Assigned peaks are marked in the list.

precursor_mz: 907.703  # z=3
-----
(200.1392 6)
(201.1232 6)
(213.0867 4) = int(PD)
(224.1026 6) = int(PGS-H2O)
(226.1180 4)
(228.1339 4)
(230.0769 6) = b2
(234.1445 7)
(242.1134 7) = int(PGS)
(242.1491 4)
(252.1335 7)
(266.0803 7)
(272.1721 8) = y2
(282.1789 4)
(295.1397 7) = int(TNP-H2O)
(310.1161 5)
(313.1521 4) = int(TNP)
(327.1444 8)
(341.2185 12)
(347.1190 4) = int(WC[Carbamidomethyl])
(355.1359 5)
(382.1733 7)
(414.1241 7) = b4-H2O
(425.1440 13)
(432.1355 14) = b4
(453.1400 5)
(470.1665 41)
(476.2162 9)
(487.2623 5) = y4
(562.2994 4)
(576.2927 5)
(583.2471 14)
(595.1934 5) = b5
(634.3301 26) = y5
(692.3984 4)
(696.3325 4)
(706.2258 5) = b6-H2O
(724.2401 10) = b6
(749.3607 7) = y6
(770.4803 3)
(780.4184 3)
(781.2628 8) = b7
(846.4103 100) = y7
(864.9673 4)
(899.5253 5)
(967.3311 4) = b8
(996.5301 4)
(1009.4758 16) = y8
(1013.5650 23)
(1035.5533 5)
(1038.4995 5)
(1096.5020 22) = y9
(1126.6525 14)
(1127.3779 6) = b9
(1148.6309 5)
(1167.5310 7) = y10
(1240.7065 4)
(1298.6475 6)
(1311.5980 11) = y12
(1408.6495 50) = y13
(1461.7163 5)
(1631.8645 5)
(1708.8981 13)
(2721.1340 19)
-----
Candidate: [Carbamidomethyl]-DGSDYEGWC[Carbamidomethyl]WPGSASYPDFTNPR
Assignment confidence: 60%
Other possibilities: D[Carbamidomethyl]GSDYEGWC[Carbamidomethyl]WPGSASYPDFTNPR (10%)
The doubt is over which residue is modified.
Observed mass: 2720.087 Da

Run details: Sample organism: Mus musculus. The proteins had been digested by trypsin. Analysis was carried out on timsTOF. Where isotope peaks gave a fragment's charge, it was converted to its singly charged m/z.